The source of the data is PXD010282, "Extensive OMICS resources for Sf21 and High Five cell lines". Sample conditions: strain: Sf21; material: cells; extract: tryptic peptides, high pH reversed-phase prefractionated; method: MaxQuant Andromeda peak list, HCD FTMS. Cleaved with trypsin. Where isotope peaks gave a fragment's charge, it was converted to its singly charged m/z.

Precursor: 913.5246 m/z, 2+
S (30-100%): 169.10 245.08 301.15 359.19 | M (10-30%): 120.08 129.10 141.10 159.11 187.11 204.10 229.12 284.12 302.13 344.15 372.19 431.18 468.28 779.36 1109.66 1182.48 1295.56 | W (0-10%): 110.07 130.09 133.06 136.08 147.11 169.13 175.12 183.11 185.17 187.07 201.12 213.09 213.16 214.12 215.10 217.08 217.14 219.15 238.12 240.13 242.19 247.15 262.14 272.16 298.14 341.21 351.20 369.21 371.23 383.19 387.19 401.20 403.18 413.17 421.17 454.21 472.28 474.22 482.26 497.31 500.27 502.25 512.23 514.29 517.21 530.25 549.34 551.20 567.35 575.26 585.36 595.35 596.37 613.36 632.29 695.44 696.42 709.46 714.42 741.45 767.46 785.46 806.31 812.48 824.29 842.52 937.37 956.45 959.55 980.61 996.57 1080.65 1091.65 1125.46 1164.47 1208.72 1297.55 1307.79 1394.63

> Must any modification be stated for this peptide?
No reportable modification.

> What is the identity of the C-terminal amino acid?
Asparagine, symbol N.

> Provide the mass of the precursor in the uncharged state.
Applying (m/z − 1.00728) × 2 yields 1825.035 Da.

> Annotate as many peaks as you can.
y3 at 301.15, a4 at 359.19, imm F at 120.08, y2 at 204.10, y4 at 372.19, y3-NH3 at 284.12, b11 at 1109.66, b2 at 229.12, PGTIV internal at 468.28, b5 at 500.27, b12 at 1208.72, y1 at 133.06, PGTIVV internal at 567.35, a2 at 201.12, b6 at 613.36, PGTI internal at 369.21, TGI internal at 272.16, a5 at 472.28, APA internal at 240.13, b4 at 387.19, y2-NH3 at 187.07, b13 at 1307.79, ETGI internal at 401.20, b7 at 741.45, b11-H2O at 1091.65, a6 at 585.36, b5-H2O at 482.26, b6-H2O at 595.35, GTIV internal at 371.23, b10 at 996.57

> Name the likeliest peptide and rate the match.
VETGILKPGTIVVFAPAN
Chance of being right: 99%
Runners-up: none

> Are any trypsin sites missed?
No missed sites.